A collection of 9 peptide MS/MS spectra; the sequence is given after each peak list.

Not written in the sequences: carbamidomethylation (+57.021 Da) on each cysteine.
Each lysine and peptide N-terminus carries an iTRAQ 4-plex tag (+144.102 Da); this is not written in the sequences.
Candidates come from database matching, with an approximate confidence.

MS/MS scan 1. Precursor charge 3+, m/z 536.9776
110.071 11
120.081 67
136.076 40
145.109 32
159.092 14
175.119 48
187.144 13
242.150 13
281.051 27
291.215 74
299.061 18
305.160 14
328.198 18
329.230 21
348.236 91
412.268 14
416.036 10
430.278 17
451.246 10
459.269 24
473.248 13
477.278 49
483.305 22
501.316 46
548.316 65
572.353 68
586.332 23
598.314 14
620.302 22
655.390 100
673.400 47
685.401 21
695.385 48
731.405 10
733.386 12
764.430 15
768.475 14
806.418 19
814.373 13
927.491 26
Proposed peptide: AITAATLQFAEGK, very high
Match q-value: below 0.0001
Ion assignments:
F immonium 120.081
whole tag 145.109
int(LQ) 242.150
y1 291.215
b2 329.230
y2 348.236
b3-H2O 412.268
b3 430.278
y3-H2O 459.269
y3 477.278
b4-H2O 483.305
b4 501.316
y4 548.316
b5 572.353
b6-H2O 655.390
b6 673.400
y5 695.385
b7-H2O 768.475
y6-NH3 806.418

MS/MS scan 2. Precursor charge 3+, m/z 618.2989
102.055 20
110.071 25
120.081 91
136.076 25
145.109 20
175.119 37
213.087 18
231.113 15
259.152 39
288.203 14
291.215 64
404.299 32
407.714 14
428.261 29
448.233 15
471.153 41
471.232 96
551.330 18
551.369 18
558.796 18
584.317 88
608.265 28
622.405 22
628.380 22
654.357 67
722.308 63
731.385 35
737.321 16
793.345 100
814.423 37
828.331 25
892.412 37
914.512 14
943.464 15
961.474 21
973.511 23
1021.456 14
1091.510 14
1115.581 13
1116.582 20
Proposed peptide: NPDIFTEVANCCIR, very high
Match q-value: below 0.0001
Ion assignments:
E immonium 102.055
F immonium 120.081
whole tag 145.109
y1 175.119
int(PD) 213.087
b1 259.152
y2 288.203
y3 448.233
b3 471.232
b4 584.317
y4 608.265
y5 722.308
b5 731.385
y6 793.345
b6-H2O 814.423
y7 892.412
b7-H2O 943.464
b7 961.474
y8 1021.456

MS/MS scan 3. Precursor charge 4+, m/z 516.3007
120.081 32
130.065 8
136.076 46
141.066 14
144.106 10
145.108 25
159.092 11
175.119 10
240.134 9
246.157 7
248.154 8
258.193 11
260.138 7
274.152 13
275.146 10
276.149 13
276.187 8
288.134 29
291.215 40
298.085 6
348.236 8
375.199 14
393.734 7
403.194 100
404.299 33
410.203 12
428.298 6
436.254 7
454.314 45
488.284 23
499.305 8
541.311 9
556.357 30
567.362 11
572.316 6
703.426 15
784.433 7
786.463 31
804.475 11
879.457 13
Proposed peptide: LPVPPLQQSLDYYLK, high
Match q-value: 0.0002
Ion assignments:
Y immonium 136.076
whole tag 145.108
b1 258.193
y1 291.215
y2 404.299
int(PPLQ) 436.254
b3 454.314
y3 567.362

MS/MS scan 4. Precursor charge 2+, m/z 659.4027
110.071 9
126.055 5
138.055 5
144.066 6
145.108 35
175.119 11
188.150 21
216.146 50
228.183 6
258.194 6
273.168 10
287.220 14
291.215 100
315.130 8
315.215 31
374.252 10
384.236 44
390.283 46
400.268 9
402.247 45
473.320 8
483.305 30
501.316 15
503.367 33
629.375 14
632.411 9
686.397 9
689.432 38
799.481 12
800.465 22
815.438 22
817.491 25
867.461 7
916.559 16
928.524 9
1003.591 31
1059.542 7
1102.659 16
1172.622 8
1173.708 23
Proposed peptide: AVSVQGELVK, very high
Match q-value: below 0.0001
Ion assignments:
whole tag 145.108
a1 188.150
b1 216.146
a2 287.220
y1 291.215
int(QGE) 315.130
b2 315.215
a3 374.252
b3-H2O 384.236
y2 390.283
b3 402.247
a4 473.320
b4-H2O 483.305
b4 501.316
y3 503.367
b5 629.375
y4 632.411
b6 686.397
y5 689.432
y6-H2O 799.481
y6-NH3 800.465
b7 815.438
y6 817.491
y7 916.559
b8 928.524
y8 1003.591
y9 1102.659

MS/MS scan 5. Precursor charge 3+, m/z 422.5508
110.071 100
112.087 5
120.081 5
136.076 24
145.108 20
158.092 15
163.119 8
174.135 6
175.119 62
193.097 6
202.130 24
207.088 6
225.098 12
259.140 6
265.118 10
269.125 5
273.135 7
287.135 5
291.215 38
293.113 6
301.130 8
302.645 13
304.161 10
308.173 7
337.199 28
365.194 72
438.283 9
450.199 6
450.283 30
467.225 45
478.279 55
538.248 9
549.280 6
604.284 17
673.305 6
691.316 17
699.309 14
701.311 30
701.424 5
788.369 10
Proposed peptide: GYLPSHYER, very high
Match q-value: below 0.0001
Ion assignments:
H immonium 110.071
R-NH3 immonium 112.087
Y immonium 136.076
whole tag 145.108
y1-NH3 158.092
a1 174.135
y1 175.119
b1 202.130
int(SH-H2O) 207.088
int(SH) 225.098
int(YE-CO) 265.118
int(HY-CO) 273.135
y2-NH3 287.135
int(YE) 293.113
int(HY) 301.130
y4 2+ 302.645
y2 304.161
a2 337.199
b2 365.194
y3-NH3 450.199
a3 450.283
y3 467.225
b3 478.279
y4 604.284
y5-H2O 673.305
y5 691.316
y6 788.369

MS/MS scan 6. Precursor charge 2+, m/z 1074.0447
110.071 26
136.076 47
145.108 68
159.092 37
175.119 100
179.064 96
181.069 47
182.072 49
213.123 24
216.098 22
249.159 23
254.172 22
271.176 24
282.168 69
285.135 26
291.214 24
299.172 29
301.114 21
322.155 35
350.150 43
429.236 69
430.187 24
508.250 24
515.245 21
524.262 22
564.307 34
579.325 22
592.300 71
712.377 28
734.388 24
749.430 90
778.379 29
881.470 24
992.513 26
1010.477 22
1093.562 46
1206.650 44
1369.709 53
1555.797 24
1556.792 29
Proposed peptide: HFYWYLTNEGIQYLR, very high
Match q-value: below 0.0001
Ion assignments:
H immonium 110.071
Y immonium 136.076
whole tag 145.108
W immonium 159.092
y1 175.119
int(TN) 216.098
a1 254.172
y2-NH3 271.176
b1 282.168
int(GIQ) 299.172
int(NEG) 301.114
int(YW-CO) 322.155
int(YW) 350.150
b2 429.236
a3 564.307
y4 579.325
b3 592.300
y6 749.430
b4 778.379
y8 992.513
y9 1093.562
y10 1206.650
y11 1369.709
y12 1555.797
y12 iso1 1556.792

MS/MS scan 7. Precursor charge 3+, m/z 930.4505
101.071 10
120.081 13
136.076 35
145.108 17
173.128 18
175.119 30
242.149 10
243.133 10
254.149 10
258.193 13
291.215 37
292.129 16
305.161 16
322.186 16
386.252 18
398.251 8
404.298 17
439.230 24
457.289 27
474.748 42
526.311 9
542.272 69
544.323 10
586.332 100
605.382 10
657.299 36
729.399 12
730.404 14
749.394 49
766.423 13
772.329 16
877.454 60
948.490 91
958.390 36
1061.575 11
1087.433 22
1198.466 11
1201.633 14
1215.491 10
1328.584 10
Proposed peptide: LQAEYQALASLELQEGEDDGYFR, very high
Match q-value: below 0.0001
Ion assignments:
Q immonium 101.071
F immonium 120.081
Y immonium 136.076
whole tag 145.108
y1 175.119
int(LQ) 242.149
int(LE) 243.133
b1 258.193
int(YQ) 292.129
y2-NH3 305.161
y2 322.186
b2 386.252
b3 457.289
y4 542.272
b4 586.332
y5 657.299
b5 749.394
y6 772.329
b6 877.454
b7 948.490
y8 958.390
b8 1061.575
y9 1087.433
y10-NH3 1198.466
b10-H2O 1201.633
y10 1215.491
y11 1328.584

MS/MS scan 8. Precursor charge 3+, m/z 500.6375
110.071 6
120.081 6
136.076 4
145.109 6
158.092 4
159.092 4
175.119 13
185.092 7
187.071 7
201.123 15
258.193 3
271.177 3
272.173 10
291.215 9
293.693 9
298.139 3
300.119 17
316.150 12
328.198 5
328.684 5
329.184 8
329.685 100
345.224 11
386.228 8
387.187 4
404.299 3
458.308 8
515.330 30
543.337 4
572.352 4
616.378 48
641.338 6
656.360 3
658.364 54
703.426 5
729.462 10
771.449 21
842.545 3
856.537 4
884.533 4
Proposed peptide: RLEDILTGLGLR, very high
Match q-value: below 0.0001
Ion assignments:
whole tag 145.109
y1-NH3 158.092
y1 175.119
y2-NH3 271.177
b3 2+ 272.173
y3-NH3 328.198
int(TGLG) 329.184
b4 2+ 329.685
y3 345.224
b5 2+ 386.228
y4 458.308
y5 515.330
b3 543.337
y6 616.378
b4-NH3 641.338
b4 658.364
y7 729.462
b5 771.449
y8 842.545
a6 856.537
b6 884.533

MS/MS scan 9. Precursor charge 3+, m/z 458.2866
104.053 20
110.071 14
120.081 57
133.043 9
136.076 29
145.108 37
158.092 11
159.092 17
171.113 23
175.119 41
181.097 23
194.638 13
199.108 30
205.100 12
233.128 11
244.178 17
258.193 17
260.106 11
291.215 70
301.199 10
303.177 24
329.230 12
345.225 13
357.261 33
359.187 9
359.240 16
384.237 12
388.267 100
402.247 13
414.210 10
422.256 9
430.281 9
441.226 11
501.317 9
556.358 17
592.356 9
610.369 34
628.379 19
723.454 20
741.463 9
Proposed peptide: VLPSSLMLPK, very high
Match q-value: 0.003
Ion assignments:
M immonium 104.053
whole tag 145.108
y2 2+ 194.638
b1 244.178
y1 291.215
b2 357.261
y2 388.267
b5-H2O 610.369
b5 628.379
b6-H2O 723.454
b6 741.463

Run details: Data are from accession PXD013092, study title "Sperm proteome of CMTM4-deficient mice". The origin of the sample is Mus musculus. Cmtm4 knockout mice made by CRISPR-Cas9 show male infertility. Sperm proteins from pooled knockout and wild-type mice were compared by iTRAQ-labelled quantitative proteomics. The sample: material: sperm; itraq mix: Cmtm4 knockout and wild type. The digest was prepared with trypsin. The mass spectrometer used for acquisition was Q Exactive.